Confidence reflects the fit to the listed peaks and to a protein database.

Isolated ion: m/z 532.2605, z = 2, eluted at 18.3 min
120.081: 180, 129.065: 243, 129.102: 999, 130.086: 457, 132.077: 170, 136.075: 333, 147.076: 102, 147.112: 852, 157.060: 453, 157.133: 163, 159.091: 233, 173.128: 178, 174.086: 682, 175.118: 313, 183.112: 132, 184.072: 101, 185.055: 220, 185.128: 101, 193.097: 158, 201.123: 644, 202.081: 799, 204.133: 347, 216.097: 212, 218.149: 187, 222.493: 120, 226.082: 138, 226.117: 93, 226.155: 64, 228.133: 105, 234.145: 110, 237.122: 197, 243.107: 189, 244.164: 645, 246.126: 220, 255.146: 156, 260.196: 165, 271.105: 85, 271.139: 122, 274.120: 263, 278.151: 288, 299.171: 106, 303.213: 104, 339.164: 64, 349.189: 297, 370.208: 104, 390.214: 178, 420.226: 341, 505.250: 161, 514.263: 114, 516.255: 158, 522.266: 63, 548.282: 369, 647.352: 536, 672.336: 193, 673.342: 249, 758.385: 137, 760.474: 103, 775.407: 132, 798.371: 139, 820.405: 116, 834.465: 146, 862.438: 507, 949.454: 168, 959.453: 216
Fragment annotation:
| m/z | ion |
|---|---|
| 147.112 | y(1) |
| 278.151 | y(2) |
| 349.189 | y(3) |
| 420.226 | y(4) |
| 548.282 | y(5) |
| 647.352 | y(6) |
| 775.407 | y(7) |
| 862.438 | y(8) |
| 202.081 | b(2) |
| 129.102 | y(1)-H2O |
| 130.086 | y(1)-NH3 |
| 758.385 | y(7)-NH3 |
| 184.072 | b(2)-H2O |
| 185.055 | b(2)-NH3 |
| 271.105 | b(3)-H2O |
| 174.086 | a(2) |
| 271.139 | internal-QAA |
| 274.120 | internal-AAM |
| 299.171 | internal-VQA |
| 370.208 | internal-VQAA |
Rank 1: NSSQVQAAMK (0.99)
Modified residues: none
Calculated monoisotopic mass: 1062.5128 Da
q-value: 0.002
Order not fixed by the main ion series: N1-S2

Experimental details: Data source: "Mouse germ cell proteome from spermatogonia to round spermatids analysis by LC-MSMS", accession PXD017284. Biological source: Mus musculus. Conditions of this sample: material: male germ cells; fraction: fraction 2. The enzyme used for digestion was trypsin. MS/MS on Q Exactive HF, fragmentation by HCD.